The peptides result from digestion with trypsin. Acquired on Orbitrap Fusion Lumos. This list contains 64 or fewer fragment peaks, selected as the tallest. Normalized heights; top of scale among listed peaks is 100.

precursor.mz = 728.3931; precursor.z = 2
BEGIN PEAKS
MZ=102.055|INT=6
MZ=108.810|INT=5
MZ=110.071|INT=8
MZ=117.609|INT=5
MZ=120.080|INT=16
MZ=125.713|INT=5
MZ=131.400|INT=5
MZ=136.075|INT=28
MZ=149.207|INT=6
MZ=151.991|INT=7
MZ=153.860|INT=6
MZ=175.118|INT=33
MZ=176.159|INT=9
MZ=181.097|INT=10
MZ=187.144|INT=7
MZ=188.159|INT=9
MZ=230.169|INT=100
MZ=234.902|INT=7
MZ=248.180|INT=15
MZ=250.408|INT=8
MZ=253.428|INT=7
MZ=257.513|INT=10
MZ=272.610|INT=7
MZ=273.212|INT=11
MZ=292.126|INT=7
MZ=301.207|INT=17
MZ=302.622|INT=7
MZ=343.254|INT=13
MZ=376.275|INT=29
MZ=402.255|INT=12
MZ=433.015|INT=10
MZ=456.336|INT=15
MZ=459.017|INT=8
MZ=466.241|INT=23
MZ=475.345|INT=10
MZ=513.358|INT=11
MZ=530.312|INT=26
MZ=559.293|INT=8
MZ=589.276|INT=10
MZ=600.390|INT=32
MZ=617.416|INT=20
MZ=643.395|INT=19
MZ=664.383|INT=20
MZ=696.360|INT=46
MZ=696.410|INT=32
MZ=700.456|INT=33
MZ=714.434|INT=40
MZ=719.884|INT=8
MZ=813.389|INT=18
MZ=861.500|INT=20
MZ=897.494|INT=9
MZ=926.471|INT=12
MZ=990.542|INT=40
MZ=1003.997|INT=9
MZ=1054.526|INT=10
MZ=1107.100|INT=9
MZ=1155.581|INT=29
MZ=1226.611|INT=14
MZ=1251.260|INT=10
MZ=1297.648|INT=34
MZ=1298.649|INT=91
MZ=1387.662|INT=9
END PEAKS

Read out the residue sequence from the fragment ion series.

Precursor: m/z 728.3931; charge: 2+; neutral mass: 1454.772 Da.

y series read C-terminus first; origin at water plus a proton (19.018):
y1 175.118: +156.100 = R
y3 466.241: +291.123 = perhaps Q + Y (order unknown)
y? 813.389: +347.148 = an open gap
y? 926.471: +113.082 = L/I
y? 1054.526: +128.055 = Q
y? 1155.581: +101.055 = T
Delta (MH+ - last y): 300.20 = A with the terminal +229.16

b ions in order from the N-terminus, measured from a proton (1.007):
b1 301.207: +300.200 = A with the terminal +229.16
b2 402.255: +101.048 = T
b3 530.312: +128.057 = Q
b4 643.395: +113.083 = L/I
b5 714.434: +71.039 = A
b6 861.500: +147.066 = F
b7 990.542: +129.042 = E
How far from the last b ion to MH+ minus water? 447.23 = an open gap

What the steps support is (tmt)-ATQLAFE(291.123 Da)R; they leave the rest open. Read L as L or I.

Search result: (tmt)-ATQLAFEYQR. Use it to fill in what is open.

291.123 = YQ (calculated 291.122)
The whole peptide comes to 1454.772 Da, against 1454.772 measured.

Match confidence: 0.99
Peak identities:
y1	175.12
y3	466.24
y6	813.39
y7	926.47
y8	1054.53
y9	1155.58
b1	301.21
b2	402.26
b3	530.31
b4	643.40
b5	714.43
b6	861.50
b7	990.54
a1	273.21
p-NH3^2+	719.88
E immonium	102.06
F immonium	120.08
Y immonium	136.08
tag ion	230.17